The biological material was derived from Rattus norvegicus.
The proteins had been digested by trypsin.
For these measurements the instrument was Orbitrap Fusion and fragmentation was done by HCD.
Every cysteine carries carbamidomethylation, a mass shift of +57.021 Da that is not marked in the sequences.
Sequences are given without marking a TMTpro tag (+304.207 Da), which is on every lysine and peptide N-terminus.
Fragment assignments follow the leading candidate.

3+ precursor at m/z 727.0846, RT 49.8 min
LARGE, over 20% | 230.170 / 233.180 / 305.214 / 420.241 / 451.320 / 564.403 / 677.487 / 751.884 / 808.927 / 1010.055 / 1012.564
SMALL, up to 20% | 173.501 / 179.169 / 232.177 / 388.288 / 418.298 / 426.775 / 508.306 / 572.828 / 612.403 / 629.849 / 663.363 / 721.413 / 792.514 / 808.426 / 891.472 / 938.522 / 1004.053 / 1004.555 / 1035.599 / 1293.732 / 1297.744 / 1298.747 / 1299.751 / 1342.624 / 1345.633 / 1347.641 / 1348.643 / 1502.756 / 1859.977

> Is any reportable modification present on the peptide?
None.

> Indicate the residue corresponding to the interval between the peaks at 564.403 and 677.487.
The step is 113.084; leucine or isoleucine (L/I) has residue mass 113.084 and matches it.

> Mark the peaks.
m/z 305.21: cleaved tag
m/z 420.24: b1
m/z 426.78: b2++
m/z 451.32: y1
m/z 508.31: b3++
m/z 564.40: y2
m/z 572.83: b4++
m/z 629.85: b5++
m/z 677.49: y3
m/z 721.41: parent-NH3+++
m/z 751.88: b7++
m/z 792.51: y4
m/z 808.43: b8++
m/z 808.93: b8++ isotope
m/z 1035.60: y6
m/z 1502.76: b7

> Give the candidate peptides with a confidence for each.
DKYENEDLIK
Est. probability: 99%

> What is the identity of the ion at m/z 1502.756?
The signal at m/z 1502.756 corresponds to b7, namely the first 7 residues (DKYENED), charge 1+.

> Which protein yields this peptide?
Coiled-coil domain-containing protein 25 (Ccdc25, D4AAU6), residues 22 to 31.

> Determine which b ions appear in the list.
b1, b2, b3, b4, b5, b7 and b8.